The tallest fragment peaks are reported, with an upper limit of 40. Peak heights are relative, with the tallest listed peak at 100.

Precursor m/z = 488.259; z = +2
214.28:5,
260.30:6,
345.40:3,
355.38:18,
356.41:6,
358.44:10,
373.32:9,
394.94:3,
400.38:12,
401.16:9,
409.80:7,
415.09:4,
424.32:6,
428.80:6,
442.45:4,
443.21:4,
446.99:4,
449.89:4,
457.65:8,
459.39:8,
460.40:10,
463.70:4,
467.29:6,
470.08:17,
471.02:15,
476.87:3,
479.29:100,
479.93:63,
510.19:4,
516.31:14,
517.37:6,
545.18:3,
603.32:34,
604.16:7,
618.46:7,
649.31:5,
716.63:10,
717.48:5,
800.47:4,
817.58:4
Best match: TGTISGTPNK
Probability: 99%
Could also be: -
Formula: C40H70N12O16
Theoretical neutral mass: 974.5033 Da
Share of listed intensity explained: 59%
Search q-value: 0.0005
Neutral mass: 974.503 Da
Order not fixed by the main ion series: T1-G2, P8-K10
Fragment matches: 260.30 is b_3; 345.40 is a_4; 355.38 is b_4-18; 356.41 is b_4-18+i; 358.44 is y_3; 373.32 is b_4; 400.38 is y_8-18^2; 459.39 is y_4; 460.40 is b_5; 479.29 is precursor-18^2; 516.31 is y_5; 517.37 is b_6; 603.32 is y_6; 604.16 is y_6+i; 618.46 is b_7; 716.63 is y_7; 717.48 is y_7+i; 800.47 is y_8-17; 817.58 is y_8

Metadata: The study covers Bathymodiolus thermophilus and Bathymodiolus azoricus. Sample details: material: gill tissue. Digestion was done with trypsin. Fragments were measured at unit resolution, so match them within 0.5 m/z.